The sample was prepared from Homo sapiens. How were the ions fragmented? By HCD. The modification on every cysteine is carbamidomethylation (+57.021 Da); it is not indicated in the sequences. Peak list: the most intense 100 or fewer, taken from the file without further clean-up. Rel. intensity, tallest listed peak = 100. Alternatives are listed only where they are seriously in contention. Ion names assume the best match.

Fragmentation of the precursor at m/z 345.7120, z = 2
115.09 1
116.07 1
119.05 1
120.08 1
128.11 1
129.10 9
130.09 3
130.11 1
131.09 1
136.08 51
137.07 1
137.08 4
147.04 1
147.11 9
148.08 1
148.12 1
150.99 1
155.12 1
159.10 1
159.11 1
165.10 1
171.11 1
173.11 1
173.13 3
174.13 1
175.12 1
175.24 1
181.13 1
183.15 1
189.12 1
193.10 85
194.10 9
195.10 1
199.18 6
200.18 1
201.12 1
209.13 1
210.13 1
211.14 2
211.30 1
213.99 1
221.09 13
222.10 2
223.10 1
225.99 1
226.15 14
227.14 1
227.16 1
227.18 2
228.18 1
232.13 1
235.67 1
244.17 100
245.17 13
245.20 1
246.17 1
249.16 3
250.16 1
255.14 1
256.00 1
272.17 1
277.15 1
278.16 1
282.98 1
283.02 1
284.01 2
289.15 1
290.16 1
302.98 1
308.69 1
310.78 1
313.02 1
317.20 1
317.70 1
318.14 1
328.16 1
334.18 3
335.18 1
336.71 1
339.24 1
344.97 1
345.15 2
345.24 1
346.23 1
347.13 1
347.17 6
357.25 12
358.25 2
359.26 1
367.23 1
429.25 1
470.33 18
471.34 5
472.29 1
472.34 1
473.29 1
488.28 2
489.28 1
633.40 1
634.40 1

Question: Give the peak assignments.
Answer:
| m/z | ion |
|---|---|
| 129.10 | y1-H2O |
| 130.09 | y1-NH3 |
| 130.11 | y1-H2O M+1 |
| 131.09 | y1-NH3 M+1 |
| 136.08 | Imm-Y |
| 137.08 | Imm-Y M+1 |
| 147.11 | y1 |
| 148.12 | y1 M+1 |
| 183.15 | int(IP-CO) |
| 193.10 | a2 |
| 194.10 | a2 M+1 |
| 195.10 | a2 M+2 |
| 199.18 | int(LI-CO) |
| 200.18 | int(LI-CO) M+1 |
| 211.14 | int(IP) |
| 221.09 | b2 |
| 222.10 | b2 M+1 |
| 223.10 | b2 M+2 |
| 226.15 | y2-H2O |
| 227.14 | y2-NH3 |
| 227.16 | y2-H2O M+1 |
| 227.18 | int(LI) |
| 228.18 | int(LI) M+1 |
| 235.67 | y4²⁺ |
| 244.17 | y2 |
| 245.17 | y2 M+1 |
| 246.17 | y2 M+2 |
| 249.16 | int(YL-CO) |
| 250.16 | int(YL-CO) M+1 |
| 277.15 | int(YL) |
| 278.16 | int(YL) M+1 |
| 308.69 | y5-NH3²⁺ |
| 317.20 | y5²⁺ |
| 317.70 | y5²⁺ M+1 |
| 334.18 | b3 |
| 335.18 | b3 M+1 |
| 336.71 | parent-H2O²⁺ |
| 339.24 | y3-H2O |
| 357.25 | y3 |
| 358.25 | y3 M+1 |
| 359.26 | y3 M+2 |
| 429.25 | b4-H2O |
| 470.33 | y4 |
| 471.34 | y4 M+1 |
| 472.34 | y4 M+2 |

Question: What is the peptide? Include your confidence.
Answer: GYLIPK
ID confidence: strong
Next best: GYIIPK, very weak
Mass alone cannot separate the I and L versions.

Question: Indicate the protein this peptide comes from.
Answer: Cytochrome P450 27C1 (CYP27C1, Q4G0S4), residues 430 to 435; it is shared, with other genes numbering 3.

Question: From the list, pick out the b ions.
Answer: b2 and b3.

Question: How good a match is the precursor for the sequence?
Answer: Taking 345.7129 as the calculated m/z, the error equals -2.6 ppm.

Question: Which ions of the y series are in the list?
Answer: y1, y2, y3, y4 and y5.